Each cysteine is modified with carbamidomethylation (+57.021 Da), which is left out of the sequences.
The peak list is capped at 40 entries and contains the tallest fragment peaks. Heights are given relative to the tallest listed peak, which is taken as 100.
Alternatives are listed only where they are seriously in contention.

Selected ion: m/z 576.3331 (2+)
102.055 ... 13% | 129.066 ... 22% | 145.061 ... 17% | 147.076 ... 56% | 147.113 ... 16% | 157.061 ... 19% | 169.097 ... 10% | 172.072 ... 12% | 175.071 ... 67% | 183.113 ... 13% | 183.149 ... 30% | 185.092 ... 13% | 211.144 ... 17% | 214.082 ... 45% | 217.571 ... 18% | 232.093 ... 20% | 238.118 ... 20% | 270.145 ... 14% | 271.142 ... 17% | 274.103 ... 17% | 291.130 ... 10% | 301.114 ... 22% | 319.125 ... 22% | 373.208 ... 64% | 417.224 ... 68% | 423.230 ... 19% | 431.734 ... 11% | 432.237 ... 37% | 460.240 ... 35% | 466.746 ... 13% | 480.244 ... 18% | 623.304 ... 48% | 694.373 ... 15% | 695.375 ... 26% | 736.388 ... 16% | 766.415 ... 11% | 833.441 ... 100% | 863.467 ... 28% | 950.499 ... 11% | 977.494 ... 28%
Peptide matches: no peptide assigned

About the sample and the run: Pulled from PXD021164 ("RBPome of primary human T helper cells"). Taxonomy: Homo sapiens. Experimental condition: material: CD4+ T helper cells (TH0 culture); treatment: UV crosslinking; extract: oligo-dT RNA interactome capture eluate, RNase treated. Cleavage enzyme: trypsin. Data were collected with HCD fragmentation on Q Exactive HF.